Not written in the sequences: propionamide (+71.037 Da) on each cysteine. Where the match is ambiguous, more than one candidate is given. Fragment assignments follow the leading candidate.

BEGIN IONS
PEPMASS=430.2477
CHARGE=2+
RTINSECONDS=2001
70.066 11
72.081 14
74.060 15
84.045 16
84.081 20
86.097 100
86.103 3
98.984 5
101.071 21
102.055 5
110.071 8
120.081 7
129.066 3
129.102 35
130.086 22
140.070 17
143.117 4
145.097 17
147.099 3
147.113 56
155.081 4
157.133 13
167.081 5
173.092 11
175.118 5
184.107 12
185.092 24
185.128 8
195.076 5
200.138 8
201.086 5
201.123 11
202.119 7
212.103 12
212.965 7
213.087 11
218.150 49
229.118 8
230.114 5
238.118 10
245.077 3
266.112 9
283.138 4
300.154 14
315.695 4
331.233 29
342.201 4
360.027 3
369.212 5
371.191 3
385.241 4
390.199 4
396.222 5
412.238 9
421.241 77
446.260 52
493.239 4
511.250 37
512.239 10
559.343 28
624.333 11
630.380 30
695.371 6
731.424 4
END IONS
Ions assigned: 86.097 (immonium L/I), 421.241 (precursor-H2O++), 147.113 (y1+), 446.260 (y4+), 218.150 (y2+), 511.250 (b5-H2O+), 129.102 (y1-H2O+), 630.380 (y6+), 331.233 (y3+), 559.343 (y5+), 130.086 (y1-NH3+), 101.071 (a1+), 84.081 (immonium K-NH3), 145.097 (TA-CO internal), 84.045 (immonium Q-NH3), 74.060 (immonium T), 300.154 (ALD internal), 157.133 (AL-CO internal), 212.103 (b2-H2O+), 624.333 (b6-H2O+), 213.087 (b2-NH3+), 173.092 (TA internal), 201.123 (y2-NH3+), 512.239 (b5-NH3+), 200.138 (y2-H2O+), 229.118 (LD internal), 185.128 (AL internal), 202.119 (a2+), 695.371 (b7-H2O+), 230.114 (b2+), 396.222 (b4-H2O+), 283.138 (b3-H2O+), 155.081 (TA-H2O internal), 342.201 (LDI internal), 315.695 (y6++), 731.424 (y7+)
First choice: QTALDIAK (99%)
PTMs: none
Molecular formula: C37H66N10O13
Theoretical neutral mass: 858.4811 Da
Matched intensity: 80%
Bonds covered: 7 of 7
Source protein: NAD-capped RNA hydrolase NUDT12 (NUDT12, Q29RH3)
Organism: Bos taurus
Measured neutral mass: 858.481 Da
Order not shown by the fragments: none

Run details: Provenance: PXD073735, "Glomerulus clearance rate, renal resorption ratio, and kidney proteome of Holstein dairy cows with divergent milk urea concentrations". In terms of species, the sample is from Bos taurus. Recorded for this sample: strain: German Holstein; material: kidney cortex and medulla; medium: total mixed ration, 15% crude protein. Digestion: trypsin. The peptides were measured on Q Exactive HF.